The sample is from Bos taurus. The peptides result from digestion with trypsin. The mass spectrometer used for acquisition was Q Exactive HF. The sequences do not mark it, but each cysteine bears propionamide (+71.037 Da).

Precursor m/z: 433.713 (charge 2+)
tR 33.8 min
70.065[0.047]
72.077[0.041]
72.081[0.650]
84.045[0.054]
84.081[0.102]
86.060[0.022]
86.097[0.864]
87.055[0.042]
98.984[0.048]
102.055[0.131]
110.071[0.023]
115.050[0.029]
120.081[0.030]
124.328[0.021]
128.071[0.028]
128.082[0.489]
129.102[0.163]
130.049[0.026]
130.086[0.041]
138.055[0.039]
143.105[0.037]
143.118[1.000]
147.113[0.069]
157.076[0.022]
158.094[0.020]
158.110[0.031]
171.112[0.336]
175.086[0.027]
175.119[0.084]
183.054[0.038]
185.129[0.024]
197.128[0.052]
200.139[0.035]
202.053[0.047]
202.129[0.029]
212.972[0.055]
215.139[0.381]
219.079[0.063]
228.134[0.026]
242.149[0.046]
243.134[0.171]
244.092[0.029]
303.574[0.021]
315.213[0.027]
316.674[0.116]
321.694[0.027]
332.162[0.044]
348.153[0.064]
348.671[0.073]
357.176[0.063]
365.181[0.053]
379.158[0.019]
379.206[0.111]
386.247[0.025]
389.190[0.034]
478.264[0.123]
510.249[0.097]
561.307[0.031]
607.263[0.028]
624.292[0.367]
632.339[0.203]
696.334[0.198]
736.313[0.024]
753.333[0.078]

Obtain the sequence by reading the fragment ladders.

The precursor sits at m/z 433.713 with charge 2+, so the neutral mass is 865.411 Da.

Beginning at water plus a proton (19.018), read the y ions from the C-terminus:
y1 175.119: +156.101 = R
y3 379.206: +204.087 = possibly F + G
y4 510.249: +131.043 = M
y5 624.292: +114.043 = N
y6 753.333: +129.041 = E
Last y ion to whole peptide (MH+): 113.09 = L/I

Starting from a proton (1.007), the b series reads from the N-terminus:
b2 243.134: +242.127 = possibly E + L/I, or K + N
b3 357.176: +114.042 = N

Sequence with mass gaps: LENM[gap 204.087]R. Read L as L or I.

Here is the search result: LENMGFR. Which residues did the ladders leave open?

GF accounts for the 204.087 gap (calc. 204.090).
The peptide's calculated mass is 865.412 Da.

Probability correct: 98%
Labelled peaks: y1+ (175.12) | y3+ (379.21) | y4+ (510.25) | y5+ (624.29) | y6+ (753.33) | b2+ (243.13) | b3+ (357.18) | y1-NH3+ (158.09) | y5-NH3+ (607.26) | y6-NH3+ (736.31) | a2+ (215.14) | E-H2O immonium (84.05) | L/I immonium (86.10) | N immonium (87.06) | E immonium (102.06) | F immonium (120.08)